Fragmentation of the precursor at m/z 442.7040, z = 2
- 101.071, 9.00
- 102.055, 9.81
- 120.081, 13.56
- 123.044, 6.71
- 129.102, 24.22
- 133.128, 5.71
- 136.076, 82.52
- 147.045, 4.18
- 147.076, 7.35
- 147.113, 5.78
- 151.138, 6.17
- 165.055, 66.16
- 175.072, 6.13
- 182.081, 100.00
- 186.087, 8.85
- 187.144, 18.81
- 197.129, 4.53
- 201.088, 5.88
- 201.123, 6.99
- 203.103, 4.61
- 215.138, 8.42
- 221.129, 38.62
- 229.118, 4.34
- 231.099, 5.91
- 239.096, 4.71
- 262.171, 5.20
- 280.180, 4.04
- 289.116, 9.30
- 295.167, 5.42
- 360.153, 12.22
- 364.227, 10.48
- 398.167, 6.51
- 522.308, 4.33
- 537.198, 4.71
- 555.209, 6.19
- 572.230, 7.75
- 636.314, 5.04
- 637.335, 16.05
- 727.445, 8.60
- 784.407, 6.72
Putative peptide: SSNAETLY
Assignment confidence: 99%
Calculated monoisotopic mass: 883.3923 Da
Error: +1.3 ppm
Intensity explained: 52%
Bonds covered: 5 of 7
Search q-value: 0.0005
Protein match: Proteasome activator complex subunit 3 (PSME3, P61289)
Taxon: Homo sapiens
Observed mass: 883.393 Da
Fragment annotation: 182.081 (y1), 136.076 (Imm-Y), 187.144 (int TL-CO), 360.153 (b4), 102.055 (Imm-E), 289.116 (b3), 186.087 (int NA), 215.138 (int TL), 572.230 (b6-H2O), 147.076 (a2), 175.072 (b2), 231.099 (int ET), 201.088 (int AE), 295.167 (y2), 203.103 (int ET-CO), 197.129 (int TL-H2O)

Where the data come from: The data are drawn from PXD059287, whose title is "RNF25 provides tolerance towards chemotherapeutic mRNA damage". Origin (species): Homo sapiens. Conditions of this sample: strain: HAP1; material: cells; dose: 5 µM; time: 4 hours; extract: diGly (ubiquitin remnant) peptide enrichment. Enzyme: trypsin. The mass spectrometer used was Q Exactive Plus, with HCD as the fragmentation method.